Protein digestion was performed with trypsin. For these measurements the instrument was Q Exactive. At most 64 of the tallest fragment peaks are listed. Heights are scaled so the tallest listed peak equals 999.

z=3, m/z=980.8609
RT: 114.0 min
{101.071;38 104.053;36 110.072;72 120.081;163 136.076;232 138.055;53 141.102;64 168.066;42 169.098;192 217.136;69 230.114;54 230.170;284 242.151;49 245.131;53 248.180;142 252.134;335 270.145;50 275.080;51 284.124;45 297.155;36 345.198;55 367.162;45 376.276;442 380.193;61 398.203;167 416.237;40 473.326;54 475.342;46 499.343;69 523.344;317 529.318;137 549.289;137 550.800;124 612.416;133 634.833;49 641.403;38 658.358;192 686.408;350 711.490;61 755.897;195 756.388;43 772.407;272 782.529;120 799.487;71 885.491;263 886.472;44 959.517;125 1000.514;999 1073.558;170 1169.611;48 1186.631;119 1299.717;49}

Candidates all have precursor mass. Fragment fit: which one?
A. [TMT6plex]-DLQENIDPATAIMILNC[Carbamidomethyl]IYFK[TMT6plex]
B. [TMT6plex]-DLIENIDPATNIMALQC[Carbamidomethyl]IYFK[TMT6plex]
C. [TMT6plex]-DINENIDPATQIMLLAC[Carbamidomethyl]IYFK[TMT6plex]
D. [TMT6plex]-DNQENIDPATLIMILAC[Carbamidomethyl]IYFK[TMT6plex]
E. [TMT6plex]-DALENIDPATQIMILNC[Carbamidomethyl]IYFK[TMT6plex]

E.

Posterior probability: 0.99
Annotation:
101.071	Q immonium
104.053	M immonium
120.081	F immonium
136.076	Y immonium
141.102	int PA-CO
169.098	int PA
217.136	int IM-CO
230.114	int TQ
230.170	intact tag
242.151	int QI
245.131	int IM
252.134	int PAT-H2O
270.145	int PAT
275.080	int NC[Carbamidomethyl]
284.124	int DPA
345.198	b1+
376.276	y1+
398.203	int PATQ
416.237	b2+
523.344	y2+
529.318	b3+
658.358	b4+
686.408	y3+
772.407	b5+
799.487	y4+
885.491	b6+
959.517	y5+
1000.514	b7+
1073.558	y6+
1169.611	y7-NH3+
1186.631	y7+
1299.717	y8+